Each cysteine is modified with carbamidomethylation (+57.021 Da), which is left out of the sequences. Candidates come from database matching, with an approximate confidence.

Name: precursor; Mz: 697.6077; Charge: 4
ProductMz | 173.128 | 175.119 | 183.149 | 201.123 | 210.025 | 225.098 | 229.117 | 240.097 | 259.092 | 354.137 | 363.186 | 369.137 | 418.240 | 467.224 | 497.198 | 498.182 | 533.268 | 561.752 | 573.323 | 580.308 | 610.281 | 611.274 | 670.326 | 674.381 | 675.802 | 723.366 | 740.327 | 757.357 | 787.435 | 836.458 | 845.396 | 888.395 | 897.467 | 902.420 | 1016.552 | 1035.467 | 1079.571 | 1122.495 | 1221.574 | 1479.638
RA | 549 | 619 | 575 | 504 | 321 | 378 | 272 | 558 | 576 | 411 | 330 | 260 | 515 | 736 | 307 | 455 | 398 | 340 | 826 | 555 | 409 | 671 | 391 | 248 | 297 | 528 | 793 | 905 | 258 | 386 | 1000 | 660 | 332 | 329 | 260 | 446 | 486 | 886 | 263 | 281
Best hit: SHELISQAQGYLEEGKTEITPLTDK
Confidence: 0.90
Mods: none
Calculated mass: 2786.3974 Da
Mass error: +1.5 ppm
Share of listed intensity explained: 18%
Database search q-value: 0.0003
Species: Salmo salar
Neutral mass: 2786.402 Da
Residues whose order the peaks leave open: S1-H2, S6-Q9, G10-T20, P21-L22, T23-K25
Explained peaks: y5 (573.323) | b4 (467.224) | b5 (580.308) | b3 (354.137) | b2 (225.098) | y16^2+ (897.467) | y3 (363.186)
Probable second peptide in the scan: QQEELLLKNPIEEVSFMSHDKDR, charge 4, m/z 697.10; its peaks: y1 (175.119) | y3 (418.240) | y4 (533.268) | y5 (670.326) | y6 (757.357) | y7 (888.395) | y8 (1035.467) | y9 (1122.495) | y10 (1221.574)

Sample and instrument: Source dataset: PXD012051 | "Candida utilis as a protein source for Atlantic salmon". This one is from Salmo salar. Recorded for this sample: material: blood plasma. Protease used: trypsin. Recorded on Q Exactive.